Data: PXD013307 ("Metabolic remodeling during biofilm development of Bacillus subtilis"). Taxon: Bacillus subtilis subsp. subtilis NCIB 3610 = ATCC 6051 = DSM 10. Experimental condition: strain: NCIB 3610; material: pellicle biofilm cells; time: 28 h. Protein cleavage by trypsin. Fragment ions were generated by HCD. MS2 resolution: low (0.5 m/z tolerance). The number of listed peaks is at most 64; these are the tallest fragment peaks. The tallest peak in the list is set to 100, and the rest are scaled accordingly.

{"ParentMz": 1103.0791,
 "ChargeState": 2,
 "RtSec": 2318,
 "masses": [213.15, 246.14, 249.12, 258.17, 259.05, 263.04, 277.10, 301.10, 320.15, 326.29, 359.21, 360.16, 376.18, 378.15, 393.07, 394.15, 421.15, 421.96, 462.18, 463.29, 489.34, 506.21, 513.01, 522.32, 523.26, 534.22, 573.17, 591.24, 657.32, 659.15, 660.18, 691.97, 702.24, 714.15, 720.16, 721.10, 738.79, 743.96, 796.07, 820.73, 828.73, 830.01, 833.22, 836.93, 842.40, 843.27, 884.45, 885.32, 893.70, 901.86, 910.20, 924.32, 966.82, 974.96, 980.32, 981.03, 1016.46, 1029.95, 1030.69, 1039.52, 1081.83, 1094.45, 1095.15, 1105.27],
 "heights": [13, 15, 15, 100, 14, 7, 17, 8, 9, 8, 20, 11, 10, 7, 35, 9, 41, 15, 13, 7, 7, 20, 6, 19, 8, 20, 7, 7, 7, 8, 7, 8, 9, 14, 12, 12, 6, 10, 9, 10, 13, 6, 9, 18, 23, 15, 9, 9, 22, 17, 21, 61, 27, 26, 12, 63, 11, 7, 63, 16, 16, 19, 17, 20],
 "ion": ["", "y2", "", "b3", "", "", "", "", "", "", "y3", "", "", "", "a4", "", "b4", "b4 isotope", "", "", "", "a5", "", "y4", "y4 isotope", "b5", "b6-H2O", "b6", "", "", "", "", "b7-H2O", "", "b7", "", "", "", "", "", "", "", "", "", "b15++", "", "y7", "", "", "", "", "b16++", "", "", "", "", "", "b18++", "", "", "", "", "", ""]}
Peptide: TGVYIGEITAC[Carbamidomethyl]RPQHYLVK, 99%
Chemical formula: C99H157N27O28S; Mass error: +1.1 ppm; Bond coverage: 10 of 18; Species: Bacillus subtilis; Residues whose order the peaks leave open: T1-V3, I8-R12, P13-H15